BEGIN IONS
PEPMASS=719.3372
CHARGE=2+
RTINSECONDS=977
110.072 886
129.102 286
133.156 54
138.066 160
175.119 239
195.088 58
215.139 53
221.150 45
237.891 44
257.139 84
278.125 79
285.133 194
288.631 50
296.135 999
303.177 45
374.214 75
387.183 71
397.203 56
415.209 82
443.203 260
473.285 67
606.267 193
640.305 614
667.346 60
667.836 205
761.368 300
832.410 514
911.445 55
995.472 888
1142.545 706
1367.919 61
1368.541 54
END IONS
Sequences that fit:
  TGHFYAC(cam)QVAQR 99%
Chemical formula: C62H92N20O18S | Theoretical neutral mass: 1436.6619 Da | Mass error: -1.4 ppm | Share of listed intensity explained: 83% | Organism: Homo sapiens
Assignments:
175.12: y1
303.18: y2
374.21: y3
473.29: y4
761.37: y6
832.41: y7
995.47: y8
1142.55: y9
640.31: y10 2+
296.14: b3
443.20: b4
606.27: b5
278.13: b3-H2O
415.21: a4
195.09: int(GH)
257.14: int(HF-CO)
285.13: int(HF)
110.07: H immonium

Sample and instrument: Species: Homo sapiens. Experimental condition: run type: fraction series; strain: MHCC97H; material: cells; health: hepatocellular carcinoma; method: Q Exactive, data-dependent LC-MS/MS; fraction: fraction 4. Frag. method: HCD.